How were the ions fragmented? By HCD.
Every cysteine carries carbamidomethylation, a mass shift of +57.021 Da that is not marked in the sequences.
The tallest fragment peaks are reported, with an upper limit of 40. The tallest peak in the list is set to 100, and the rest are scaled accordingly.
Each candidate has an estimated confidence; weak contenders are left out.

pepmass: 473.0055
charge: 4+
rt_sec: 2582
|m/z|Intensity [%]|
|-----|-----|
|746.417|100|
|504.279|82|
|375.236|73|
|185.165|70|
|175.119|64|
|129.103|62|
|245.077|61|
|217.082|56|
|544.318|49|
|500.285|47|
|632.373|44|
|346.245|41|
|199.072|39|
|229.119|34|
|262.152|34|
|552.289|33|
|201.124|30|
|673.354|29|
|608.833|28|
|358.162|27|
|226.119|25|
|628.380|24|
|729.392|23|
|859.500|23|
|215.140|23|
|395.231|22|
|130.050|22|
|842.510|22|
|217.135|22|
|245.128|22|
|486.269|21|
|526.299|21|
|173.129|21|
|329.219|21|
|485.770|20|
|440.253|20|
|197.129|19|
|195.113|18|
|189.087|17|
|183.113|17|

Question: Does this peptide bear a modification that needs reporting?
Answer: No.

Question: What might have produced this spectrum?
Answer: KSLQSELDEINKELSR (prob. 0.99)

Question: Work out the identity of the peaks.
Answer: 175.119: y1+; 262.152: y2+; 375.236: y3+; 504.279: y4+; 632.373: y5+; 746.417: y6+; 859.500: y7+; 552.289: y9++; 608.833: y10++; 329.219: b3+; 673.354: b6+; 486.269: y4-H2O+; 729.392: y6-NH3+; 485.770: y8-H2O++; 440.253: b4-NH3+; 526.299: b5-H2O+; 173.129: internal SL-CO; 183.113: internal SL-H2O; 189.087: internal SE-CO; 199.072: internal SE-H2O; 201.124: internal SL; 217.082: internal SE; 229.119: internal LD; 245.077: internal DE; 358.162: internal ELD

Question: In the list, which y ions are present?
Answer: y1, y2, y3, y4, y5, y6, y7, y9 and y10.

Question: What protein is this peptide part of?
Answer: Occludin (OCLN, Q16625), residues 444 to 459.

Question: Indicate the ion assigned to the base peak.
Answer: m/z 746.417 = y6+; the last 6 residues (NKELSR), charge 1+.

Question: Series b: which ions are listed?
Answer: b3 and b6.